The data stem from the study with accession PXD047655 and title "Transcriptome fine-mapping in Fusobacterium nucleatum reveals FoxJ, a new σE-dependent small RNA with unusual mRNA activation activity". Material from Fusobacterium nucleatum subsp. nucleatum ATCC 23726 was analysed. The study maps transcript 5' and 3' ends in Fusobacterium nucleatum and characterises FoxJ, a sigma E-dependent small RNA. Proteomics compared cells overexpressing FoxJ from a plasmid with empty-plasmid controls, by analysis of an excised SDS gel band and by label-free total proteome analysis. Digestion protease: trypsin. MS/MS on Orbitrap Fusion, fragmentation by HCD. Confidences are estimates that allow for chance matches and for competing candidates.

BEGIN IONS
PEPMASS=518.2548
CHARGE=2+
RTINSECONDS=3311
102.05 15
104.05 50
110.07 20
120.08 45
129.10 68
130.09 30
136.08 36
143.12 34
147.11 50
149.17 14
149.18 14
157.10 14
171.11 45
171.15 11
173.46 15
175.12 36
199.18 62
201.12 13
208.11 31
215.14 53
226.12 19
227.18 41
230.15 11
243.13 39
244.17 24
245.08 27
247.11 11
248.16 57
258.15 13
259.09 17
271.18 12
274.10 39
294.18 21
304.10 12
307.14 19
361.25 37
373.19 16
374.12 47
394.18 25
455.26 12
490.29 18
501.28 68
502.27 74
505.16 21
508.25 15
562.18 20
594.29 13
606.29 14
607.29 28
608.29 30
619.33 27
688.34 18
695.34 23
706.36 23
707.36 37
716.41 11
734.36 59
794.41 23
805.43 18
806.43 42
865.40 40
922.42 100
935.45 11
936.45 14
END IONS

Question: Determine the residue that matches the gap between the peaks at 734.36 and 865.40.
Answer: Between the peaks lies a gap of 131.04, matching methionine (M), for which the residue mass is 131.04.

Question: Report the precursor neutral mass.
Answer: 1034.495 Da, the result of (m/z minus 1.00728) times 2.

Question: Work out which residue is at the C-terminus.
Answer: The residue is lysine (K).

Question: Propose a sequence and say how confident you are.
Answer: LGMDEEITK
Probability: 99%

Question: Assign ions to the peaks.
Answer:
  922.42 y8
  129.10 y1-H2O
  734.36 y6
  248.16 y2
  104.05 immonium M
  147.11 y1
  374.12 internal DEE
  171.11 b2
  865.40 y7
  361.25 y3
  143.12 a2
  130.09 y1-NH3
  619.33 y5
  505.16 internal MDEE
  490.29 y4
  102.05 immonium E
  304.10 internal GMD
  230.15 y2-H2O
Apparently also in the isolation window: IEVTSLSC(+57.02)K (2+), giving b2 243.13, y2 307.14, y3 394.18, y5 594.29, y6 695.34, y7 794.41